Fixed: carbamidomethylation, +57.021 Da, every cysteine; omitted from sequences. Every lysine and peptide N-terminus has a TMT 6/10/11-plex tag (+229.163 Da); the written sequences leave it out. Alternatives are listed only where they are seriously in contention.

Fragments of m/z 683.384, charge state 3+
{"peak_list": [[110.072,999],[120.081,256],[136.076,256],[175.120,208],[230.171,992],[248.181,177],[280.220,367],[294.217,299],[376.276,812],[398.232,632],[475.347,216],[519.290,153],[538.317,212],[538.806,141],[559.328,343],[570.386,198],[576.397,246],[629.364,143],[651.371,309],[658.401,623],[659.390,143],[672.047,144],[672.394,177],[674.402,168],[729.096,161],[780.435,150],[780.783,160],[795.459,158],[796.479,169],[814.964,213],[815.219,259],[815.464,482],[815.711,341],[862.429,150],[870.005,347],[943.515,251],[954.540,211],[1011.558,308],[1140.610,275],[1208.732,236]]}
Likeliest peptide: ELSVHLEGPVEVLNQR
Estimated confidence: secure
Molecular formula: C87[13C]4H151N24[15N]O28
Source protein: Desmocollin 2 (Dsc2, D3ZJR7)
Position in protein: 108-123
Precursor neutral mass: 2047.130 Da
Fragment ions: 175.12 (y(1)); 629.36 (y(5)); 954.54 (y(8)); 1011.56 (y(9)); 1140.61 (y(10)); 559.33 (b(3)); 658.40 (b(4)); 795.46 (b(5)); 398.23 (b(5)^2); 519.29 (b(7)^2); 538.81 (b(8)-H2O^2); 110.07 (immonium H); 230.17 (tag ion)

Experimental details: The sample under study is from Rattus norvegicus. Sample details: material: adenohypophysis; multiplexed conditions: negative control and GnRH (gonadorelin) treated. Digestion protease: trypsin. The measurements used Q Exactive HF as the mass spectrometer and HCD for fragmentation.